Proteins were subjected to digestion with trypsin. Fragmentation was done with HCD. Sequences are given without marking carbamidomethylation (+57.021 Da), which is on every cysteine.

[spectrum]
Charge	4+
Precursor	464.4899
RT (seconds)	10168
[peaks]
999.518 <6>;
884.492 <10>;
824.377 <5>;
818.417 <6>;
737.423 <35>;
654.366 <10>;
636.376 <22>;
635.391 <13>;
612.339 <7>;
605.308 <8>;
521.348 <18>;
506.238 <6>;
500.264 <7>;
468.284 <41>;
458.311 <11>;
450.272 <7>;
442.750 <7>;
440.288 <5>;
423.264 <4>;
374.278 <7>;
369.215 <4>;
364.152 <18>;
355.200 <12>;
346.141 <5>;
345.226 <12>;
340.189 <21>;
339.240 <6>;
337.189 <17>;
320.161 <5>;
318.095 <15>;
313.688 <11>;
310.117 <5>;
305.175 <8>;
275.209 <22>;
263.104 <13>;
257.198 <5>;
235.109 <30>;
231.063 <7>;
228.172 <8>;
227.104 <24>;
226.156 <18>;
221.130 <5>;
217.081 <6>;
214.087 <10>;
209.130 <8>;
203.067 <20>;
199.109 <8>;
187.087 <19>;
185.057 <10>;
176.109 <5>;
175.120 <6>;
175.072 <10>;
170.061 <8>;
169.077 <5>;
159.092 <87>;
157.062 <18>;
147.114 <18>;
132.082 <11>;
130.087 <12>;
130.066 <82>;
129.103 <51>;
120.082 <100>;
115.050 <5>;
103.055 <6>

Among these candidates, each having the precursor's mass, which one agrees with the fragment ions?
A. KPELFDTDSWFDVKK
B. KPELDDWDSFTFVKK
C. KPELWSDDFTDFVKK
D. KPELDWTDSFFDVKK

C fits best.

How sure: near certain
What each peak is: y1 at 147.114, y2 at 275.209, y3 at 374.278, y4 at 521.348, y5 at 636.376, y6 at 737.423, y6 2+ at 369.215, y7 at 884.492, y7 2+ at 442.750, y8 at 999.518, y8 2+ at 500.264, b2 at 226.156, b3 at 355.200, b4 at 468.284, b5 at 654.366, y1-H2O at 129.103, y1-NH3 at 130.087, y2-H2O at 257.198, b2-NH3 at 209.130, b3-H2O at 337.189, b4-H2O at 450.272, a4 at 440.288, internal SD-CO at 175.072, internal SD-H2O at 185.057, internal PE-CO at 199.109, internal SD at 203.067, internal TD at 217.081, internal PE at 227.104, internal VK at 228.172, internal DD at 231.063, internal DF-CO at 235.109, internal DF at 263.104, internal SDD at 318.095, internal PEL at 340.189, internal DFT-H2O at 346.141, internal DFT at 364.152, immonium F at 120.082, immonium W at 159.092